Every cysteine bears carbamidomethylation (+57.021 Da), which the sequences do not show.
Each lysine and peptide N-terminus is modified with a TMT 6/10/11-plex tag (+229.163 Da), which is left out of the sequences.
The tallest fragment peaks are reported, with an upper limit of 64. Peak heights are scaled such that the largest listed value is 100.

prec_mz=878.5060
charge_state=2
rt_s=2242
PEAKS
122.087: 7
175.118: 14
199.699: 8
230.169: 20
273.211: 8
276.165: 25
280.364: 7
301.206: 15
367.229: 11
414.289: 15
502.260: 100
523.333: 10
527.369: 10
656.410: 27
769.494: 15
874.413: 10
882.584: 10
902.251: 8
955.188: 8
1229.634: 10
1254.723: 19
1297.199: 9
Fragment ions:
y1 +R 175.118
y2 +T 276.165
y4 +PE 502.260
y8 874.413
y11 +EIL 1229.634
b1 +A 301.206
b2 +L 414.289
b3 +I 527.369
b4 +E 656.410
b5 +I 769.494
b6 +L 882.584
b10 1254.723
a1 273.211
tag ion 230.169
Potential peptides:
#1 ALIEILGSLDPETR 99%
Intensity explained: 81%
Species: Gallus gallus
Precursor neutral mass: 1754.997 Da

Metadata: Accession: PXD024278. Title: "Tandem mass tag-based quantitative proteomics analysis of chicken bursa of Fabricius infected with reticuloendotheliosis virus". The sample was sourced from Gallus gallus. Recorded for this sample: strain: specific-pathogen-free chicken; material: bursa of Fabricius; fraction: 5. Peptides were generated by digestion with trypsin. Fragment spectra were generated by HCD and measured on Q Exactive Plus.